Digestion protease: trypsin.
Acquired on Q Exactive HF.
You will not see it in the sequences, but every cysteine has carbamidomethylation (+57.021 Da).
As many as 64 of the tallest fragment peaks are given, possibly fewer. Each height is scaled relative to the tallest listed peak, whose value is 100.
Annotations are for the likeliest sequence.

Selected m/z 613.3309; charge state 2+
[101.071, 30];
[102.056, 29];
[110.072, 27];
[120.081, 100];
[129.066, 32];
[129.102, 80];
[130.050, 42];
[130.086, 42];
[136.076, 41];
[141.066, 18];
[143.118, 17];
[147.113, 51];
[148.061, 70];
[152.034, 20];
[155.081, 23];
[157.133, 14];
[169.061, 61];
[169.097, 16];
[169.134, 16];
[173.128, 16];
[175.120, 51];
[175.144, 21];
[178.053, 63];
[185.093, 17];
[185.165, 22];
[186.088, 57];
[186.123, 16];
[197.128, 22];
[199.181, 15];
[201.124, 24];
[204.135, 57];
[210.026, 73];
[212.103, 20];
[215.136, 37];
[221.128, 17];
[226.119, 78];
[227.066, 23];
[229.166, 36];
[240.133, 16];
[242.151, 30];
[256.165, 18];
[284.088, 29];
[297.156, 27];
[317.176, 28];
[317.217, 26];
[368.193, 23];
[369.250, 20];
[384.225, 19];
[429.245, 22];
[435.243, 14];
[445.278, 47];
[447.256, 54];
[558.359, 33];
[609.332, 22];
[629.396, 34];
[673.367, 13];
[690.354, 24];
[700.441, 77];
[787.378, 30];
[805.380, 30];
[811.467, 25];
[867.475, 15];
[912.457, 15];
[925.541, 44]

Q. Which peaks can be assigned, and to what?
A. 101.071 is immonium Q | 129.102 is y1-H2O | 130.086 is y1-NH3 | 147.113 is y1 | 169.061 is b2-NH3 | 186.088 is b2 | 186.123 is y2-H2O | 204.135 is y2 | 242.151 is int. ALG | 256.165 is int. AAL | 284.088 is b3-NH3 | 297.156 is int. PQA | 317.217 is y3 | 368.193 is int. PQAA | 384.225 is int. QAAL | 445.278 is y5 | 558.359 is y6 | 629.396 is y7 | 700.441 is y8 | 811.467 is y9-NH3 | 925.541 is y10

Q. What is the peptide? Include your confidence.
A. {"GQDPQAALGALGK": "99%"}

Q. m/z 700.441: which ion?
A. That's y8 at m/z 700.441, in other words the last 8 residues (AALGALGK), charge 1+.

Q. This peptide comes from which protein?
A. Valine--tRNA ligase (Vars1, Q9Z1Q9), residues 125 to 137.

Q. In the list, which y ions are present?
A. y1, y2, y3, y5, y6, y7, y8 and y10.